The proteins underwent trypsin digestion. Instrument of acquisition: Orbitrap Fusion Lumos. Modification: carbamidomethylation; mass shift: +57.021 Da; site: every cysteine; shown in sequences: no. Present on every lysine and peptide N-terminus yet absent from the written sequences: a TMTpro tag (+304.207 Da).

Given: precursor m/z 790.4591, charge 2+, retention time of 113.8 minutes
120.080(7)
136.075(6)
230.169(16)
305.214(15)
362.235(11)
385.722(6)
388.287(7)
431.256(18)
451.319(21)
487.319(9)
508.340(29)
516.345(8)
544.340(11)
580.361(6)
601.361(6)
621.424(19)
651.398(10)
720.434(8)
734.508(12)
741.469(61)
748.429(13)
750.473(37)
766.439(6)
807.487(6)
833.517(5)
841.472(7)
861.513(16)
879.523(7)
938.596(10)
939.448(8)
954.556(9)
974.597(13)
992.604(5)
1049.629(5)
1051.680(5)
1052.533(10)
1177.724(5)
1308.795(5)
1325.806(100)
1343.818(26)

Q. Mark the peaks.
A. 120.080 immonium F; 305.214 tag ion; 362.235 b1; 431.256 b2-H3PO4; 451.319 y1; 508.340 y2; 544.340 b3-H3PO4; 601.361 b4-H3PO4; 621.424 y3; 734.508 y4; 741.469 prec-H3PO4++; 748.429 b5-H3PO4; 861.513 b6-H3PO4; 938.596 y6; 974.597 b7-H3PO4; 1051.680 y7

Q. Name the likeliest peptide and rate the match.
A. GS[+79.9663]IGFLLGK
Reliability: secure, 99%

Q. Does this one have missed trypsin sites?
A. No missed sites.

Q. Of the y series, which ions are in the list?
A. y1, y2, y3, y4, y6 and y7.

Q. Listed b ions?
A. b1.